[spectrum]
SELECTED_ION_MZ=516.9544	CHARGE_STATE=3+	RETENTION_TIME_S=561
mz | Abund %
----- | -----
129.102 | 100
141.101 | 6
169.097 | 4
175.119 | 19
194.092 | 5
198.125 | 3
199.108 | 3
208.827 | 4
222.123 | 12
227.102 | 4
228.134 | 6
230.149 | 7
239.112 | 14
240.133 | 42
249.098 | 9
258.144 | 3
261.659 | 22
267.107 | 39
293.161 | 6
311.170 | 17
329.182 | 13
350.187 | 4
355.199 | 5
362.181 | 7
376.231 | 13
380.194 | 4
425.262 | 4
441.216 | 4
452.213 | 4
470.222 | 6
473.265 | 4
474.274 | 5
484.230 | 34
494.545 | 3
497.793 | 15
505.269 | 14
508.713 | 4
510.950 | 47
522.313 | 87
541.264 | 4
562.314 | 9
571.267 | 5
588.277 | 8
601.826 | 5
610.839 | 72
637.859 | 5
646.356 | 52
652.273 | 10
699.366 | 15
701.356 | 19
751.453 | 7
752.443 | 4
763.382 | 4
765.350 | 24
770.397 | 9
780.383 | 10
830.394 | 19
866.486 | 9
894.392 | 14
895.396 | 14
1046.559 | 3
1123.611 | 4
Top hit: EKAPEKDTKPLHR
Probability: 0.99
Alternatives: n/a
Chemical formula: C67H113N21O21
Calculated monoisotopic mass: 1547.8420 Da
Explained intensity: 56%
Bonds covered: 9 of 12
Identified fragments: y4 (522.313), y10(2+) (610.839), y11(2+) (646.356), parent-18(3+) (510.950), b2-18 (240.133), y4(2+) (261.659), y1 (175.119), b3-18 (311.170), y8(2+) (497.793), PEKDTK internal (699.366), b9-18(2+) (505.269), b3 (329.182), y6(2+) (376.231), b7-18 (780.383), y7 (866.486), y9(2+) (562.314), a2 (230.149), y6 (751.453), AP-28 internal (141.101), PEKD internal (470.222), PEK internal (355.199), PEKDT internal (571.267), y10-18(2+) (601.826), b8-18(2+) (441.216), PE internal (227.102), AP internal (169.097), y9 (1123.611), y3 (425.262), PE-28 internal (199.108), b2 (258.144)

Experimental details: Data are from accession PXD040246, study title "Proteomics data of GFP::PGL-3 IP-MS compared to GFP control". Taxonomy: Caenorhabditis elegans. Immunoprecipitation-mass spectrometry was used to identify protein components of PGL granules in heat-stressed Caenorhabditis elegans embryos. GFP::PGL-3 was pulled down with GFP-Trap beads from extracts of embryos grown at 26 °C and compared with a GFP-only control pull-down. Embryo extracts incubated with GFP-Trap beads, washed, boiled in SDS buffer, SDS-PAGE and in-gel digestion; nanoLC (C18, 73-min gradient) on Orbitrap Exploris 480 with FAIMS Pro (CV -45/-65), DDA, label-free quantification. Sample details: material: embryos; treatment: heat stress (26 °C); extract: GFP-Trap immunoprecipitation. The peptides come from proteins digested with trypsin. Mass spectrometer: Orbitrap Exploris 480. Fragmentation method: HCD.